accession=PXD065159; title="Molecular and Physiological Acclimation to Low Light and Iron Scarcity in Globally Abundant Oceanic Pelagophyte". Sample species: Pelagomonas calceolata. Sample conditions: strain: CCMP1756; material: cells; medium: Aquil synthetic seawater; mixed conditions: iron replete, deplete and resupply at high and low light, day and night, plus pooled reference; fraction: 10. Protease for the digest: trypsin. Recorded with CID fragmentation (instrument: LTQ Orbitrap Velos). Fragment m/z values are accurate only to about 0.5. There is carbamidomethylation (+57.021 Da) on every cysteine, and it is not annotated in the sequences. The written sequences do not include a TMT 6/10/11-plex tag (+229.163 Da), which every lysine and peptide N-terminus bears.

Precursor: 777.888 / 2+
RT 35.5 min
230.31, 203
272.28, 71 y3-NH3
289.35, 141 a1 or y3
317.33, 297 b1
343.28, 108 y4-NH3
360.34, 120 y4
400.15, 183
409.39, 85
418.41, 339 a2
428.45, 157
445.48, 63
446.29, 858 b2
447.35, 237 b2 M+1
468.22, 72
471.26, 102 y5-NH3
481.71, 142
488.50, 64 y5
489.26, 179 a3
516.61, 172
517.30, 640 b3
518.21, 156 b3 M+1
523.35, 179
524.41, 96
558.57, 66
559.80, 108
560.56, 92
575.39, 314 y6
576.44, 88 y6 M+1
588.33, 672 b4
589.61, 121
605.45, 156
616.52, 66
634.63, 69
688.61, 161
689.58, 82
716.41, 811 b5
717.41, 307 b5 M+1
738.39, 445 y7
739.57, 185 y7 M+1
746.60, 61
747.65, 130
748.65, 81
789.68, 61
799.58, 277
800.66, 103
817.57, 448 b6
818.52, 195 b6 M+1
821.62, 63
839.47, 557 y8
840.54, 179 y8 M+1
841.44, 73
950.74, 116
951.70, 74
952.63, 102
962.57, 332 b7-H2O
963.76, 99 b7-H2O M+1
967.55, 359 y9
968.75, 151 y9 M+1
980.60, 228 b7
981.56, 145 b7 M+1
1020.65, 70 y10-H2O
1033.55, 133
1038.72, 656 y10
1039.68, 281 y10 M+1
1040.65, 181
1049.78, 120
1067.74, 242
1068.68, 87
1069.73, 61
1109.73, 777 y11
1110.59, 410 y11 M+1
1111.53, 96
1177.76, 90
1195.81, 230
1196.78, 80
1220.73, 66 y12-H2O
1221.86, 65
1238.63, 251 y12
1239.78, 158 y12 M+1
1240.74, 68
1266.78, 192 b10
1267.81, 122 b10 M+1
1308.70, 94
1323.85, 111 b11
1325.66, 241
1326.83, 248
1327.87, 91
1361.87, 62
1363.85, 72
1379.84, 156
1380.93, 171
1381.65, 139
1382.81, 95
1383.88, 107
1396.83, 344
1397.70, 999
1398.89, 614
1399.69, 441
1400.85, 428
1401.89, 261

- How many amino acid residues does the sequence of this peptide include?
  Its length is 13 residues.

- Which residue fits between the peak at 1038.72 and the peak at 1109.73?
  Observed 71.01, residue mass 71.04, matched to alanine (A).

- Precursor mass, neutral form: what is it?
  Applying (m/z − 1.00728) × 2 yields 1553.761 Da.

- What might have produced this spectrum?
  SEAAQTYSQAGGR - confident

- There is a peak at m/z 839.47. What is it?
  Peak m/z 839.47 -> y8: the last 8 residues (TYSQAGGR), charge 1+.